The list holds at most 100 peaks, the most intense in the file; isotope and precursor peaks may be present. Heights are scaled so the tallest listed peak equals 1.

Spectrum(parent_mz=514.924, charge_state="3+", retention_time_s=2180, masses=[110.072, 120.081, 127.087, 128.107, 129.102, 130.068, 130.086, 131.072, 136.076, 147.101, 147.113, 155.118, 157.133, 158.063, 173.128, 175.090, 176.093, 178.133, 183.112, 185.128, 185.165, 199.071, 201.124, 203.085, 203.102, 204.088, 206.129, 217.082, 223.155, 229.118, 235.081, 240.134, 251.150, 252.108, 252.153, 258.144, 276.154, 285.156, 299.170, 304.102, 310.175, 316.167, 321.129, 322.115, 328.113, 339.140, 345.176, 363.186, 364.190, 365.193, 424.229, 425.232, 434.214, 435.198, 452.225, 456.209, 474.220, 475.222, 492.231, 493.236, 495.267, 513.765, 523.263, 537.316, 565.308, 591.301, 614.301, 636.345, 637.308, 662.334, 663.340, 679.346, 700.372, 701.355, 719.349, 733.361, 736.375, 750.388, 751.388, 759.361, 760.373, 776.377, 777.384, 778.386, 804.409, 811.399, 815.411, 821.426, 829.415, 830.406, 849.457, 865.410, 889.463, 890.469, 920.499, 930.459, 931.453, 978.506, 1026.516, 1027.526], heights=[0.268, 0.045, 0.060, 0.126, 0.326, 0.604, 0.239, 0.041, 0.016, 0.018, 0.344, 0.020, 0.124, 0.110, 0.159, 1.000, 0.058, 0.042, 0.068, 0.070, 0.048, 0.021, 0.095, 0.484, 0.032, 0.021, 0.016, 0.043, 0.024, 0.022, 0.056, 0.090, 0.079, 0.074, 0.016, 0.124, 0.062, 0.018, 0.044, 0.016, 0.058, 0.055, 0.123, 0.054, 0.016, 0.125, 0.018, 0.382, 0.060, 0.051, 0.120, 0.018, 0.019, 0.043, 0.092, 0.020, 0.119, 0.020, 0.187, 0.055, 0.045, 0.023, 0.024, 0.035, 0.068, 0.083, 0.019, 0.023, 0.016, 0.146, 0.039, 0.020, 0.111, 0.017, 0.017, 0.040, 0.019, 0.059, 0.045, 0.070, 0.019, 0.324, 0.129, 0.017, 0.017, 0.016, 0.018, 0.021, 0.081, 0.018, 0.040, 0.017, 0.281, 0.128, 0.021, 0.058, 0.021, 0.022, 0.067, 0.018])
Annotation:
y1	147.113
y2	276.154
y3	363.186
y4	492.231
y5	591.301
y6	662.334
y7	776.377
y8	889.463
y9	1026.516
y11^2	614.301
b2	203.085
b3	316.167
y1-18	129.102
y1-17	130.086
y2-18	258.144
y2-17^2	130.068
y3-18	345.176
y4-18	474.220
y7-17	759.361
a2	175.090
int. AL-28	157.133
int. LS-28	173.128
int. LS-18	183.112
int. AL	185.128
int. ES-18	199.071
int. LS	201.124
int. ES	217.082
int. HL-28	223.155
int. VE	229.118
int. HL	251.150
int. NH	252.108
int. NAV	285.156
int. LNA	299.170
int. SNH-18	321.129
int. SNH	339.140
int. NHL	365.193
int. LSNH	452.225
H immonium	110.072
a2 M+1	176.093
b2 M+1	204.088
int. HL M+1	252.153
y3 M+1	364.190
y4-18 M+1	475.222
y4 M+1	493.236
y6 M+1	663.340
y7 M+1	777.384
y7 M+2	778.386
y8 M+1	890.469
y9 M+1	1027.526
Candidate: MALSNHLNAVESEK
Match confidence: 0.99
Mods: none
Molecular formula: C64H107N19O23S
Calculated monoisotopic mass: 1541.7508 Da
Protein match: Kinesin light chain 1 (KLC1, Q07866)
Position in protein: 90-103
Protein's organism: Homo sapiens

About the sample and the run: In terms of species, the sample is from Homo sapiens. The fragmentation method was HCD.